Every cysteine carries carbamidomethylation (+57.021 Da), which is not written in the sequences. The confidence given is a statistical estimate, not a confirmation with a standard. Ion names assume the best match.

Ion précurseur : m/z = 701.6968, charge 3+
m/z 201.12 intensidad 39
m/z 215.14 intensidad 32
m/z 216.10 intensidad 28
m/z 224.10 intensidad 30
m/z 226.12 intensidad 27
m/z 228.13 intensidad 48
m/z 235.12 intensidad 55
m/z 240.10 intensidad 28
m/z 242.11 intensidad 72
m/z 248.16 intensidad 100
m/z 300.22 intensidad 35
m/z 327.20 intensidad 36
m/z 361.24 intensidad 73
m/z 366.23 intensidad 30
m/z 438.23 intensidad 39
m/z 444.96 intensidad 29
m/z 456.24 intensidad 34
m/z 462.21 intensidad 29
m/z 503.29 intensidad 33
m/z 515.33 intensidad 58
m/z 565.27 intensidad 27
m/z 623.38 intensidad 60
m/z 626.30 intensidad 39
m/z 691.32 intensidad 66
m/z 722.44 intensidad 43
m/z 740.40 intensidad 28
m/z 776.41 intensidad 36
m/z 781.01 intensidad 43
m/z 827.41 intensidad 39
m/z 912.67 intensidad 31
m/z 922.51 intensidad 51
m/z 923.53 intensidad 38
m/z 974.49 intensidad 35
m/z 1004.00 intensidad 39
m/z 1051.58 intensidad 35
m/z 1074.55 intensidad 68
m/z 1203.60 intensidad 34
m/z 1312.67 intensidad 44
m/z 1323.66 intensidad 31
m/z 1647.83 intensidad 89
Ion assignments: y2 248.16; y3 361.24; y5 623.38; y6 722.44; y8 922.51; y9 1051.58; y11 1312.67; y14 1647.83; b3 242.11; b5 456.24; b13++ 691.32; b3-H2O 224.10; b5-H2O 438.23; SI internal 201.12; IT internal 215.14; TN internal 216.10; PH internal 235.12
Match: PGSITPHTNFEAEVYVLTK (confidence 99%)
PTMs: none | Elemental formula: C96H147N23O30 | Theoretical neutral mass: 2102.0684 Da | Precursor error: +0.1 ppm | Matched intensity: 51% | Protein: Elongation factor Tu (tuf, B1XI63) | Residues: 306-324 | Measured neutral mass: 2102.069 Da

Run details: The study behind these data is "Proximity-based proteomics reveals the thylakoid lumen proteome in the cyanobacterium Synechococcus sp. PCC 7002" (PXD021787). Species in the dataset: Synechococcus sp. and Picosynechococcus sp. PCC 7002. APEX2 proximity labelling was used to map the thylakoid lumen proteome of the cyanobacterium Synechococcus sp. PCC 7002. Biotinylated proteins from cells expressing lumen-targeted PsbU-APEX2 were compared with those from cells expressing cytoplasmic GFP-APEX2 (two independent samples each) by label-free proteomics. Sample conditions: strain: PCC 7002; material: cells; medium: A+ medium, 37 °C, continuous light; treatment: biotin-phenol 2.5 mM 30 min then H2O2 10 mM 1 min (APEX2 labelling); extract: streptavidin enrichment of biotinylated proteins, on-bead trypsin digest. Peptides were produced with trypsin as the protease. The data come from Q Exactive HF-X. These are deconvoluted peaks, so an ion of higher charge, the precursor included, can appear at its 1+ m/z.